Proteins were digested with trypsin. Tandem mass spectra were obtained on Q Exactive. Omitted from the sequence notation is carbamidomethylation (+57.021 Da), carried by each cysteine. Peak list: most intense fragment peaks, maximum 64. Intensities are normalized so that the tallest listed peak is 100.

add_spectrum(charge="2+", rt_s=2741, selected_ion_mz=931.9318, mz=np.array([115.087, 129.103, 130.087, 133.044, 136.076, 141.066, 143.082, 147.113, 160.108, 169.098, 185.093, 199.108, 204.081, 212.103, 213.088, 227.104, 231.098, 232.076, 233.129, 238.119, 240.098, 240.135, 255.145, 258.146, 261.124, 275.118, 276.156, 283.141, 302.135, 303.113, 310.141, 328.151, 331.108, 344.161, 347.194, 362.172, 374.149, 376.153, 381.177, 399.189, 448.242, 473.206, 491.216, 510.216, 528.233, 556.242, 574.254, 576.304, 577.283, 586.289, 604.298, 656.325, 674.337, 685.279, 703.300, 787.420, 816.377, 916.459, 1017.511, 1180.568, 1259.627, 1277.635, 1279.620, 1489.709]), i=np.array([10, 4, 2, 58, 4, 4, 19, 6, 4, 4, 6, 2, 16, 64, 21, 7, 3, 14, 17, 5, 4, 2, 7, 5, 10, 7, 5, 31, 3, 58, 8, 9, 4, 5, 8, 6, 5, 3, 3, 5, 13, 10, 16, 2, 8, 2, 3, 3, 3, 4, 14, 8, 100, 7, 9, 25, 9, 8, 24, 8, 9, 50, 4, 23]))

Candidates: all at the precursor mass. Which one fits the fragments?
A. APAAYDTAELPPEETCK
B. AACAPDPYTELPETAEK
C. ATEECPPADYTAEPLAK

Choose B, AACAPDPYTELPETAEK.

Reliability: 99%
Peak annotations: 147.11: y1, 276.16: y2, 347.19: y3, 448.24: y4, 577.28: y5, 674.34: y6, 787.42: y7, 916.46: y8, 1017.51: y9, 1180.57: y10, 1277.64: y11, 1489.71: y13, 143.08: b2, 303.11: b3, 374.15: b4, 129.10: y1-H2O, 130.09: y1-NH3, 258.15: y2-H2O, 656.33: y6-H2O, 1259.63: y11-H2O, 115.09: a2, 275.12: a3, 169.10: int. AP, 185.09: int. PD-CO, 199.11: int. PE-CO, 204.08: int. AC-CO, 213.09: int. PD, 227.10: int. PE, 231.10: int. TE, 232.08: int. AC, 233.13: int. PY-CO, 261.12: int. PY, 302.14: int. ETA, 310.14: int. PDP, 328.15: int. PET, 344.16: int. PYT-H2O, 362.17: int. PYT, 376.15: int. DPY, 381.18: int. APDP, 399.19: int. PETA, 473.21: int. PDPY, 491.22: int. PYTE, 528.23: int. PETAE, 574.25: int. PDPYT, 604.30: int. PYTEL, 703.30: int. PDPYTE, 133.04: C(cam) immonium, 136.08: Y immonium